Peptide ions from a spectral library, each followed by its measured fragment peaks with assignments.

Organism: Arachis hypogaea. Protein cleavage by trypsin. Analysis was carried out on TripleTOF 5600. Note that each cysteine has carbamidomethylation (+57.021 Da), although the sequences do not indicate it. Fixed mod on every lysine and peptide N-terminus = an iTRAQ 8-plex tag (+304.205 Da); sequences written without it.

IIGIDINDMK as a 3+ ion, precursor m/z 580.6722
418.295|999 <b1>
451.311|413 <y1>
816.510|390 <b5>
588.399|349 <b3>
201.183|327
305.211|304 <tag ion>
531.377|273 <b2>
219.193|249
458.251|219
390.301|176 <a1>
582.357|161 <y2>
141.100|155
392.243|148
143.101|138
147.108|134
374.234|121
811.424|115 <y4>
203.184|110
635.326|105
143.112|102
175.119|102
145.110|97
145.100|94
538.342|92
205.191|86
221.196|82
171.113|81 <internal IG>
183.152|80
286.143|78
376.249|75
304.225|74
697.368|74
136.077|73
635.344|71
143.120|69
399.218|65
305.208|65
375.243|62
161.110|59
169.097|58
Est. probability: 0.99

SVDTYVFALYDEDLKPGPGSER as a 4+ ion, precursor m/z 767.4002
699.344|999 <y7>
136.076|872 <immonium Y>
689.369|680 <b4-H2O>
606.330|640 <b3>
707.382|633 <b4>
870.430|579
699.318|524
201.180|452
699.371|372
870.458|363 <b5>
969.496|312
969.535|306 <b6>
451.309|282
219.194|270
259.091|223
305.211|202 <tag ion>
852.434|187 <b5-H2O>
883.938|182 <y13²⁺>
143.103|180
392.244|179 <b1>
347.158|173
203.182|160
418.297|154
175.117|139 <y1>
689.348|136
374.233|130
736.457|125
1951.015|120 <y15>
623.385|120
566.333|120 <y8²⁺>
602.282|114 <y6>
1359.745|112 <y10>
147.107|111
1603.802|107 <y12>
852.419|101
221.195|101
510.220|101
1488.785|98 <y11>
145.105|97
639.303|97
Est. probability: 0.99

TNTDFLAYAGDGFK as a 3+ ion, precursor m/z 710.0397
736.376|999 <b4>
136.076|928 <immonium Y>
883.445|749 <b5>
451.317|357 <y1>
996.531|340 <b6>
1067.570|314 <b7>
418.295|286
827.451|261 <y5>
201.183|250
630.373|219
1067.537|205
655.409|190 <y3>
219.194|166
855.453|156 <a5>
884.433|143
207.113|141
884.464|136
305.209|110
235.110|108
143.104|97
874.469|84
145.104|79
245.097|77
406.256|76 <b1>
898.494|73 <y6>
520.308|71 <b2>
203.182|70
147.110|69
520.291|68
457.175|66
141.096|65
874.436|60
221.194|60
388.241|58
442.222|57
598.373|56
770.425|51 <y4>
718.361|51 <b4-H2O>
1067.619|51
655.387|51
Est. probability: 0.99

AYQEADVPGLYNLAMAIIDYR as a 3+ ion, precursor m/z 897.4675
338.181|999 <y2>
982.464|962
376.247|603 <b1>
1081.536|555 <b7>
982.497|526
1081.564|450
982.484|435 <b6>
136.074|398 <immonium Y>
952.484|360 <y8>
881.464|353 <y7>
1081.499|314
1179.611|301 <y10>
268.166|288 <internal PGL>
155.080|277 <internal PG>
255.087|215
796.402|214 <b4>
952.511|207
545.280|187
539.315|183 <b2>
750.427|183 <y6>
660.415|166
750.402|165
219.192|165
658.353|153 <internal PGLYNL>
679.378|152 <y5>
881.428|142
867.433|138
528.238|134
1065.558|134 <y9>
278.113|126 <internal YN>
667.364|125 <b3>
175.120|125 <y1>
403.242|125
355.159|124
539.291|121
240.167|120
952.456|117
201.185|116
1018.589|112
321.161|107 <y2-NH3>
Est. probability: 0.99